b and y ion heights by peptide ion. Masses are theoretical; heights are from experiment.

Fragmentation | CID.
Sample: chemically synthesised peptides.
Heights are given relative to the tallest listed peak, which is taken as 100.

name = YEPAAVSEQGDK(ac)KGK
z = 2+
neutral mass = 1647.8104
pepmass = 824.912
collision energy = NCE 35
# mz, Abundance, ion
293.113, 2, b2
332.229, 1, y3
502.335, 5, y4
532.240, 5, b5
594.815, 2, y11(2+)
617.362, 4, y5
630.333, 2, y12(2+)
631.309, 5, b6
659.302, 2, b12(2+)
674.383, 7, y6
678.859, 100, y13(2+)
718.341, 3, b7
743.381, 3, y14(2+)
751.860, 1, b14(2+)
802.442, 6, y7
847.383, 1, b8
931.484, 3, y8
975.442, 2, b9
1018.516, 20, y9
1117.585, 11, y10
1147.490, 2, b11
1188.622, 5, y11
1317.596, 1, b12
1356.712, 5, y13
1445.691, 2, b13

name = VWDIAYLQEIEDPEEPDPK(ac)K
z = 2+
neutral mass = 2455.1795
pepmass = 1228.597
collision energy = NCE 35
# mz, Abundance, ion
401.182, 2, b3
414.271, 18, y3
514.266, 1, b4
585.303, 3, b5
626.351, 29, y5
748.366, 7, b6
755.393, 8, y6
861.451, 11, b7
884.436, 2, y7
971.968, 2, y16(2+)
981.489, 100, y8
989.509, 9, b8
1028.510, 2, y17(2+)
1096.516, 64, y9
1118.552, 24, b9
1179.063, 3, y19(2+)
1231.636, 5, b10
1338.642, 29, y11
1360.678, 27, b11
1467.685, 21, y12
1475.705, 33, b12
1595.744, 14, y13
1701.801, 5, b14
1708.828, 12, y14
1830.843, 18, b15
1871.891, 7, y15
1942.928, 3, y16

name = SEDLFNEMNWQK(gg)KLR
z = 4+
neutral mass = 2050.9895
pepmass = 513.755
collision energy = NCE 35
# mz, Abundance, ion
175.119, 1, y1
217.082, 13, b2
288.203, 1, y2
332.109, 8, b3
393.751, 2, y5(2+)
406.557, 5, y8(3+)
416.298, 1, y3
445.193, 7, b4
449.571, 3, y9(3+)
486.791, 8, y6(2+)
487.586, 9, y10(3+)
536.609, 26, y11(3+)
543.812, 17, y7(2+)
574.303, 16, y12(3+)
588.939, 2, b13(3+)
592.261, 4, b5
609.332, 20, y8(2+)
612.646, 100, y13(3+)
655.660, 3, y14(3+)
658.436, 4, y4
673.854, 9, y9(2+)
706.304, 2, b6
730.875, 15, y10(2+)
786.494, 1, y5
804.409, 19, y11(2+)
835.347, 3, b7

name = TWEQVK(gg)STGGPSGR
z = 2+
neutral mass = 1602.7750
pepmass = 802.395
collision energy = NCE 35
# mz, Abundance, ion
232.140, 1, y2
288.134, 13, b2
316.162, 3, y7(2+)
416.225, 18, y4
417.177, 9, b3
473.247, 28, y5
480.746, 2, y9(2+)
530.268, 53, y6
545.235, 12, b4
594.310, 5, y11(2+)
631.316, 34, y7
643.312, 1, b11(2+)
644.304, 23, b5
658.831, 32, y12(2+)
686.828, 2, b12(2+)
715.339, 3, b13(2+)
718.348, 100, y8
751.871, 6, y13(2+)
886.442, 32, b6
960.486, 77, y9
973.474, 11, b7
1059.554, 29, y10
1074.521, 12, b8
1131.543, 11, b9
1187.613, 21, y11
1188.564, 13, b10
1285.617, 1, b11
1316.655, 13, y12
1372.649, 4, b12
1429.671, 3, b13

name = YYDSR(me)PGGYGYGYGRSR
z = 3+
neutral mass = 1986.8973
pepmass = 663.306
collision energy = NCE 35
# mz, Abundance, ion
327.134, 8, b2
348.183, 8, y6(2+)
458.225, 23, y8(2+)
475.274, 8, y4
638.337, 8, y5
645.305, 100, y12(2+)
647.280, 31, b11(2+)
695.358, 23, y6
699.310, 15, b5
773.879, 15, y14(2+)
831.393, 23, y15(2+)
863.884, 15, b15(2+)
907.400, 15, b16(2+)
912.924, 15, y16(2+)
1130.490, 8, b10

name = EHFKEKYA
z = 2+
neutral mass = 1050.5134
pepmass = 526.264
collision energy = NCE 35
# mz, Abundance, ion
253.118, 49, y2
267.109, 35, b2
381.213, 20, y3
400.208, 8, b6(2+)
414.177, 20, b3
461.743, 61, y7(2+)
481.740, 71, b7(2+)
510.256, 27, y4
542.272, 6, b4
638.351, 39, y5
671.315, 6, b5
785.419, 100, y6
799.410, 41, b6

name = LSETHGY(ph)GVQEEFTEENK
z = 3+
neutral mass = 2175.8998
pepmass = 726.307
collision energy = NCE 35
# mz, Abundance, ion
260.124, 2, y4(2+)
261.156, 7, y2
284.640, 3, b5(2+)
310.648, 5, y5(2+)
313.151, 2, b6(2+)
330.166, 3, b3
384.182, 7, y6(2+)
390.198, 17, y3
431.214, 5, b4
434.665, 5, b7(2+)
448.703, 7, y7(2+)
463.176, 3, b8(2+)
512.710, 20, b9(2+)
513.225, 13, y8(2+)
519.241, 30, y4
568.273, 61, b5
576.740, 87, b10(2+)
620.289, 76, y5
625.294, 16, b6
626.788, 11, y10(2+)
641.261, 75, b11(2+)
655.299, 10, y11(2+)
705.782, 100, b12(2+)
767.357, 81, y6
776.814, 3, y12(2+)
779.317, 39, b13(2+)
805.325, 14, y13(2+)
829.840, 25, b14(2+)
868.324, 17, b7
873.854, 4, y14(2+)
894.362, 28, b15(2+)
896.400, 52, y7
924.378, 11, y15(2+)
925.345, 11, b8
958.883, 26, b16(2+)
988.899, 14, y16(2+)
1015.904, 17, b17(2+)
1024.414, 53, b9
1025.442, 85, y8
1032.415, 12, y17(2+)
1152.472, 21, b10
1153.501, 22, y9
1281.515, 5, b11
1410.557, 2, b12

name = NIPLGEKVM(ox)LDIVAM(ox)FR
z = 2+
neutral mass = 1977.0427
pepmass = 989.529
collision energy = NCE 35
# mz, Abundance, ion
325.187, 1, b3
438.271, 1, b4
469.223, 2, y3
540.260, 4, y4
624.335, 5, b6
639.328, 3, y5
677.865, 3, y11(2+)
719.902, 1, b13(2+)
742.386, 2, y12(2+)
752.430, 15, b7
770.897, 6, y13(2+)
827.439, 2, y14(2+)
828.939, 2, b15(2+)
851.499, 7, b8
867.439, 7, y7
875.965, 100, y15(2+)
902.473, 4, b16(2+)
932.507, 7, y16(2+)
980.523, 50, y8
1111.618, 3, b10
1127.559, 9, y9
1226.645, 18, b11
1339.729, 3, b12
1354.722, 6, y11
1438.797, 3, b13
1483.765, 2, y12
1540.786, 3, y13
1750.923, 4, y15
1803.938, 2, b16

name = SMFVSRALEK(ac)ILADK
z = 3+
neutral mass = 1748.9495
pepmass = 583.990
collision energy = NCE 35
# mz, Abundance, ion
219.080, 7, b2
262.140, 3, y2
333.177, 8, y3
366.148, 4, b3
429.750, 1, y7(2+)
446.261, 7, y4
446.739, 3, b8(2+)
465.217, 2, b4
486.292, 1, y8(2+)
511.260, 10, b9(2+)
559.345, 3, y5
596.313, 4, b10(2+)
599.861, 2, y10(2+)
643.377, 14, y11(2+)
652.855, 13, b11(2+)
692.912, 19, y12(2+)
709.397, 15, b12(2+)
729.451, 2, y6
744.916, 9, b13(2+)
766.446, 100, y13(2+)
779.387, 1, b7
802.429, 2, b14(2+)
858.493, 3, y7